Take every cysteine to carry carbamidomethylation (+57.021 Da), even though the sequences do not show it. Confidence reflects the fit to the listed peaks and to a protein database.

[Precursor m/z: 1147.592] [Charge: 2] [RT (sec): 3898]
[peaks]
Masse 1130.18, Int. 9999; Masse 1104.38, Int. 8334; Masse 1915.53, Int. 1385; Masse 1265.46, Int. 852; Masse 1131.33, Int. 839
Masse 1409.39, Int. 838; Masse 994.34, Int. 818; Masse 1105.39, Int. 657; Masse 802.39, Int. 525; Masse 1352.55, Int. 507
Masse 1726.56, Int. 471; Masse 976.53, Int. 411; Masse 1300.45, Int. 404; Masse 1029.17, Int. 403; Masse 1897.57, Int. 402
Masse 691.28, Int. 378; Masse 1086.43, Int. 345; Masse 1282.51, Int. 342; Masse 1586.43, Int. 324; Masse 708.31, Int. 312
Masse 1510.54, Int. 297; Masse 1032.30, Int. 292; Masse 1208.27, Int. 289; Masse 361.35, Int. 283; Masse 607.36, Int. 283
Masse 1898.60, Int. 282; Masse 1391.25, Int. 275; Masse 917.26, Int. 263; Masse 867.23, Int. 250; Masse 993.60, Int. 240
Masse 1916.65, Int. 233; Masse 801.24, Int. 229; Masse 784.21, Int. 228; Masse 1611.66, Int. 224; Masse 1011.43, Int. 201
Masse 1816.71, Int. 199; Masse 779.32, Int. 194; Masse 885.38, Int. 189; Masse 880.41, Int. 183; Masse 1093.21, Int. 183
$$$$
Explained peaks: {"607.36": "y5", "708.31": "y6", "779.32": "y7", "880.41": "y8", "994.34": "y9", "1093.21": "y10", "1208.27": "y11", "1265.46": "y12", "1352.55": "y13", "1409.39": "y14", "1510.54": "y15", "1611.66": "y16", "1726.56": "y17", "784.21": "b7", "885.38": "b8", "1029.17": "b10", "1086.43": "b11", "1300.45": "b13", "1586.43": "b16", "1816.71": "b18", "1915.53": "b19", "691.28": "y6-NH3", "867.23": "b8-H2O", "1011.43": "b10-H2O", "1282.51": "b13-H2O", "1897.57": "b19-H2O", "1916.65": "b19 iso1"}
Possible sequences: {"IIDIIDTTGSGDVNTATEVEPK(+6)": "99%"}
Modified residues: a heavy SILAC label on K22 | Matched intensity: 32% | Bonds covered: 15 of 21 | Observed mass: 2293.169 Da | Residues whose order the peaks leave open: I1-I5, E20-K22

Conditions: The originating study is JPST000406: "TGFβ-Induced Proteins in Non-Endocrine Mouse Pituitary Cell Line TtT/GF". The sample material stems from Mus musculus. Sample details: strain: TtT/GF; material: cultured cells; silac mix: vehicle (light) and TGFβ (heavy); fraction: fraction 1. Protease for the digest: trypsin. Mass spectrometer: LTQ Orbitrap. Expect fragment mass errors of up to 0.5 m/z.